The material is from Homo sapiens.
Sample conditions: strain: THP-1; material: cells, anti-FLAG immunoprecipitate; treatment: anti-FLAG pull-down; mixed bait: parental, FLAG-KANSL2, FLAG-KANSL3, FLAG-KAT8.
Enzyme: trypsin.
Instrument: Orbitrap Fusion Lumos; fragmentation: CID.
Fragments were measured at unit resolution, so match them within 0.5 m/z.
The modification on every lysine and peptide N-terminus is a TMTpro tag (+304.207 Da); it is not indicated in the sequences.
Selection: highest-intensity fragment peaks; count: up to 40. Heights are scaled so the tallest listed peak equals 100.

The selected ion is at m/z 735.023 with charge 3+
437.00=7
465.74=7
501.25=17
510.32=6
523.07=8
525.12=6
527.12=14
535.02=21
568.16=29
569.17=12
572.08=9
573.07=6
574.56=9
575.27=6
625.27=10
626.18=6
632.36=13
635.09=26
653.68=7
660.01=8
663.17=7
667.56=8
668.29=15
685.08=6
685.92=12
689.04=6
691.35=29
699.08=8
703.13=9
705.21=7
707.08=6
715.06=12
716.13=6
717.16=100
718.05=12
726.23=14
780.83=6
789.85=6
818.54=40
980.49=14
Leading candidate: IGEEQSAEDAEDGPPELL
Estimated probability: 60%
Neutral mass: 2202.047 Da
Peak identities: y5 (568.16), y6 (625.27), b9++ (632.36), b10++ (668.29), b12++ (789.85), b13++ (818.54), b12-H2O++ (780.83), y5 M+1 (569.17)